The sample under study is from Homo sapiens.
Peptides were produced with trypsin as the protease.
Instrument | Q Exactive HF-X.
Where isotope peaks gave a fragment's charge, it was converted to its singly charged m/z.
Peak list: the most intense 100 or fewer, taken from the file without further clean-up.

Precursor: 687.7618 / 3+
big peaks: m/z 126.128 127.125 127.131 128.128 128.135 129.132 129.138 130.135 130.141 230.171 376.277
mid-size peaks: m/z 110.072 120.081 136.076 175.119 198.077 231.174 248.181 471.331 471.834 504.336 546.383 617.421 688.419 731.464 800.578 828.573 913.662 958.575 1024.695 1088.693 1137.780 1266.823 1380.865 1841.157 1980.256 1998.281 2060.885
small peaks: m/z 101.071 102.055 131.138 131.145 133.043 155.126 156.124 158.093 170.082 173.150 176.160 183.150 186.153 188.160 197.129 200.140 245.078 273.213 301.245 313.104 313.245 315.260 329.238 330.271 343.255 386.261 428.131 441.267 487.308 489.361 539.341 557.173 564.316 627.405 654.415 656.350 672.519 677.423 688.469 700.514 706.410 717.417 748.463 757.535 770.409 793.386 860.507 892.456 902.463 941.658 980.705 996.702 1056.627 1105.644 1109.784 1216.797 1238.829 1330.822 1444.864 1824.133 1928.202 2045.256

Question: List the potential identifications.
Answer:
#1 (tmt)-LK(tmt)GALM(ox)LENLQK(tmt), confident, 99%

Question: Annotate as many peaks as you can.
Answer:
ion	m/z
imm. Q	101.071
imm. E	102.055
reporter	126.128
reporter	127.125
reporter	127.131
reporter	128.128
reporter	128.135
reporter	129.132
reporter	129.138
reporter	130.135
reporter	130.141
reporter	131.138
reporter	131.145
whole tag	230.171
whole tag 13C	231.174
a1	315.260
b1	343.255
y1	376.277
b5²⁺	471.331
b5²⁺ 13C	471.834
y2-NH3	487.308
y2	504.336
y3	617.421
a2	672.519
b2	700.514
y4	731.464
b3	757.535
a4	800.578
b4	828.573
y5	860.507
a5	913.662
b5	941.658
b6-CH4SO	1024.695
y7-CH4SO	1056.627
b6	1088.693
b7-CH4SO	1137.780
b8-CH4SO	1266.823
b8	1330.822
b9-CH4SO	1380.865
b9	1444.864

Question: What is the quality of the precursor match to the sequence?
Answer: theoretical_mz=687.7618; error=0.0 ppm.

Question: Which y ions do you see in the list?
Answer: y1, y2, y3, y4 and y5.

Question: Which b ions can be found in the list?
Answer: b1, b2, b3, b4, b5, b6, b8 and b9.

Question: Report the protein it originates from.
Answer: Apoptotic chromatin condensation inducer in the nucleus (ACIN1, Q9UKV3), residues 102 to 113.